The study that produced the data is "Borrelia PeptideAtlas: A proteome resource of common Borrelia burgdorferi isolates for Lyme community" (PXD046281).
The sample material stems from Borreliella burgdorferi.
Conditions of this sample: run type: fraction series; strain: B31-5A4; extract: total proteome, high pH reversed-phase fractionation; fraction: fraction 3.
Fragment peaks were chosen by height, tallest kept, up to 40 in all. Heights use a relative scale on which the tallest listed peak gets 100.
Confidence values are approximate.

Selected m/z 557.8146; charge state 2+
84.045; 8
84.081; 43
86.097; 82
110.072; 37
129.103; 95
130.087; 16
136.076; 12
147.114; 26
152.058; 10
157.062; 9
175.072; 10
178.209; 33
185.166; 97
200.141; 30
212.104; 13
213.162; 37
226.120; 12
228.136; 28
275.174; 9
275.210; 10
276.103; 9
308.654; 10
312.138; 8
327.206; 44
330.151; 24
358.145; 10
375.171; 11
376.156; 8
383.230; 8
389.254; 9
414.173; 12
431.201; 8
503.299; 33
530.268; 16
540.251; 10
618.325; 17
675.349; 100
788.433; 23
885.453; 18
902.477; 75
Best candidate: VINIGN(deam)NNKK (90%); else VINIGNN(deam)NKK (5%)
The peaks do not settle the modification site.
Molecular formula: C47H83N15O16 | Share of listed intensity explained: 73% | Neutral mass: 1113.615 Da
Peak annotations under the best match: imm. K-NH3 84.08; imm. L/I 86.10; y1-H2O 129.10; y1-NH3 130.09; y1 147.11; a2 185.17; int IN-CO 200.14; b2 213.16; int IN 228.14; y2 275.21; b3 327.21; y3 389.25; y4 503.30; y5 618.33; y6 675.35; y7 788.43; y8-NH3 885.45; y8 902.48